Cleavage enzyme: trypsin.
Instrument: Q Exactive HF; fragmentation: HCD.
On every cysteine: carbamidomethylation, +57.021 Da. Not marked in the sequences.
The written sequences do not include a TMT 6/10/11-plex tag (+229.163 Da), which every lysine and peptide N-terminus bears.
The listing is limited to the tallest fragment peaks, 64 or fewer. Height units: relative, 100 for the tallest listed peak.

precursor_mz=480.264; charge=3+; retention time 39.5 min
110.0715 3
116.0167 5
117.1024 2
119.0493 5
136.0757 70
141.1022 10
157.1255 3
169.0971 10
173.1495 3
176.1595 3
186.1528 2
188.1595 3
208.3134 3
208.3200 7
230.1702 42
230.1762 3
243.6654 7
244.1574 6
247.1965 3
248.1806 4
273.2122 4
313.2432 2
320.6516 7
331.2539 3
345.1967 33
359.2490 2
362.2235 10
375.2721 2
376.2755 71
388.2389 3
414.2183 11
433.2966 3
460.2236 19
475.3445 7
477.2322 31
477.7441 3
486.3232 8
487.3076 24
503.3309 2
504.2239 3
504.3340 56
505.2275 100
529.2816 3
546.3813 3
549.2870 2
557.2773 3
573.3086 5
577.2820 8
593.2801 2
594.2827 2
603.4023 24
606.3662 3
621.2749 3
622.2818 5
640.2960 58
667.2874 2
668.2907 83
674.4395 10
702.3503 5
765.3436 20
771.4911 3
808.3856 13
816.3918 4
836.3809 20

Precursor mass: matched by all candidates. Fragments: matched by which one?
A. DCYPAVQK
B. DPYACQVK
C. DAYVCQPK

Which one? A, DCYPAVQK.

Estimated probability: 0.99
Assignments:
* 136.08 = immonium Y
* 141.10 = int(PA-CO)
* 169.10 = int(PA)
* 230.17 = intact tag
* 244.16 = y2-NH3++
* 345.20 = b1+
* 359.25 = y1-NH3+
* 376.28 = y1+
* 477.23 = a2+
* 486.32 = y2-H2O+
* 487.31 = y2-NH3+
* 504.33 = y2+
* 505.23 = b2+
* 603.40 = y3+
* 640.30 = a3+
* 668.29 = b3+
* 674.44 = y4+
* 765.34 = b4+
* 771.49 = y5+
* 808.39 = a5+
* 836.38 = b5+